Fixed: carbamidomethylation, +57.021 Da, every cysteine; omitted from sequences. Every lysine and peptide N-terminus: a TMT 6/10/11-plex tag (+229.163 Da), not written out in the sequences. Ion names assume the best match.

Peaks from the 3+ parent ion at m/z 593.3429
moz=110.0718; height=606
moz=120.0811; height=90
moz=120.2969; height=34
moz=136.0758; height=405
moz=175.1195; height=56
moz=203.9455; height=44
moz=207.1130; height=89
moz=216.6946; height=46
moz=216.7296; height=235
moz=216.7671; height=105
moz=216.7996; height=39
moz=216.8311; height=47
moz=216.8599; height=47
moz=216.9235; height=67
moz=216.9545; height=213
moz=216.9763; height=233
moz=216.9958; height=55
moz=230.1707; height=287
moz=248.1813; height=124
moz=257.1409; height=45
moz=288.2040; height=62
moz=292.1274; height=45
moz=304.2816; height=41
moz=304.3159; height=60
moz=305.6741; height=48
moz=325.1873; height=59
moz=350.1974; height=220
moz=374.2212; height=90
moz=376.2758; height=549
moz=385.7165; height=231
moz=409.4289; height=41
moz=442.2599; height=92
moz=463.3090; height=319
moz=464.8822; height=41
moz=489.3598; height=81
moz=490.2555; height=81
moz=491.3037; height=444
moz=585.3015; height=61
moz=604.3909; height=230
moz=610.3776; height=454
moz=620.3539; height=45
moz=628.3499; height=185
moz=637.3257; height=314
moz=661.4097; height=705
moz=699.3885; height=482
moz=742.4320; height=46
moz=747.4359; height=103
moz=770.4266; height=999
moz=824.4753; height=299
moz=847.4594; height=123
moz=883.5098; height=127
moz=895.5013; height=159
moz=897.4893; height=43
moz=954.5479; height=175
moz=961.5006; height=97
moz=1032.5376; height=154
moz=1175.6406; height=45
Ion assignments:
770.4266: b6
661.4097: y4
376.2758: y1
699.3885: b5
491.3037: y2
136.0758: Y immonium
824.4753: y5
230.1707: cleaved tag
604.3909: y3
628.3499: b4
954.5479: b8
883.5098: b7
742.4320: a6
292.1274: int. AYG
Candidate: EPTAAAIAYGLDK
Match confidence: moderate
Next best: EPTAAALAYGLDK, very low

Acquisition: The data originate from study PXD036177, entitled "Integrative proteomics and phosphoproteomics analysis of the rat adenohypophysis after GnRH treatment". Biological source: Rattus norvegicus. Experimental condition: material: adenohypophysis; multiplexed conditions: negative control and GnRH (gonadorelin) treated. The proteins were cleaved with trypsin. Acquisition: HCD on Q Exactive HF.